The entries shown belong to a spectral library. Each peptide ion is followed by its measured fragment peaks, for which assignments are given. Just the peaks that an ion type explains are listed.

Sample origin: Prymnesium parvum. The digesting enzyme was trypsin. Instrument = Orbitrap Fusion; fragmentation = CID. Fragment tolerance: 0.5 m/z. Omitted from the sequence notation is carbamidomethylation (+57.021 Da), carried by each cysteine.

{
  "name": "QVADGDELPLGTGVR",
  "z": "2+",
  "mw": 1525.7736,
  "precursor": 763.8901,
  "mz": [228.12, 331.28, 396.20, 432.27, 489.27, 568.34, 569.23, 586.18, 602.35, 650.42, 697.22, 698.29, 699.46, 700.48, 715.30, 754.86, 810.39, 811.39, 812.45, 813.45, 828.44, 829.38, 941.59, 942.52, 1056.65, 1113.58, 1228.60, 1229.73, 1299.74, 1300.71],
  "ab": [25, 37, 21, 25, 154, 28, 71, 45, 27, 29, 54, 236, 1000, 297, 88, 597, 66, 134, 162, 48, 207, 47, 93, 33, 52, 74, 99, 28, 101, 77],
  "assignment": ["b2", "y3", "b4-H2O", "y4", "y5", "b6-H2O", "b6-NH3", "b6", "y6", "y13^2", "b7-H2O", "b7-NH3", "y7", "y7+i", "b7", "p-H2O^2", "b8-H2O", "b8-NH3", "y8", "y8+i", "b8", "b8+i", "y9", "y9+i", "y10", "y11", "y12", "y12+i", "y13", "y13+i"]
}
Posterior probability: 99%

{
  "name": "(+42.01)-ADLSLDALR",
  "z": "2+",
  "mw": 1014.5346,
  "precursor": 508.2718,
  "mz": [175.14, 288.21, 314.16, 342.23, 359.33, 429.20, 451.72, 474.33, 499.33, 524.18, 542.22, 587.33, 657.41, 674.42, 728.47, 841.38],
  "ab": [392, 296, 320, 497, 257, 587, 256, 699, 562, 386, 159, 644, 121, 1000, 268, 357],
  "assignment": ["y1", "y2", "a3", "b3", "y3", "b4", "y8^2", "y4", "p-H2O^2", "b5-H2O", "b5", "y5", "b6 or y6-NH3", "y6", "b7", "b8"]
}
Posterior probability: 99%

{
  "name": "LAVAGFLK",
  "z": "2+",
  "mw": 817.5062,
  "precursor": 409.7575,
  "mz": [147.10, 157.16, 185.11, 284.18, 317.67, 327.27, 355.20, 400.80, 464.28, 535.32, 634.45, 672.42, 705.42],
  "ab": [12, 211, 467, 95, 42, 23, 81, 29, 161, 287, 1000, 31, 132],
  "assignment": ["y1", "a2", "b2", "b3", "y6^2", "a4", "b4", "p-H2O^2", "y4", "y5", "y6", "b7", "y7"]
}
Posterior probability: 98%

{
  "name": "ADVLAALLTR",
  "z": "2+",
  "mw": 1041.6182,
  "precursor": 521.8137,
  "mz": [157.13, 175.13, 187.08, 276.22, 286.12, 381.23, 389.31, 399.18, 429.18, 452.25, 470.30, 502.32, 503.33, 512.82, 541.25, 573.37, 644.47, 654.38, 757.54, 767.51, 850.49, 856.60, 868.57],
  "ab": [23, 110, 49, 1000, 245, 36, 715, 333, 129, 34, 536, 469, 39, 410, 358, 638, 721, 463, 431, 840, 23, 81, 191],
  "assignment": ["y1-H2O", "y1", "b2", "y2", "b3", "b4-H2O", "y3", "b4", "y8^2", "b5-H2O", "b5", "y4", "y4+i", "p-H2O^2", "b6", "y5", "y6", "b7", "y7", "b8", "b9-H2O", "y8", "b9"]
}
Posterior probability: 99%

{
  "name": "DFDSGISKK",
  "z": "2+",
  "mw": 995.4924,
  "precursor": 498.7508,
  "mz": [235.09, 263.19, 362.22, 367.71, 378.15, 441.26, 465.12, 489.74, 619.40, 635.27, 722.42, 734.41, 850.45],
  "ab": [784, 202, 191, 64, 235, 567, 61, 1000, 620, 58, 339, 753, 67],
  "assignment": ["a2", "b2", "y3", "y7^2", "b3", "y8^2", "b4", "p-H2O^2", "y6", "b6", "b7", "y7", "b8"]
}
Posterior probability: 99%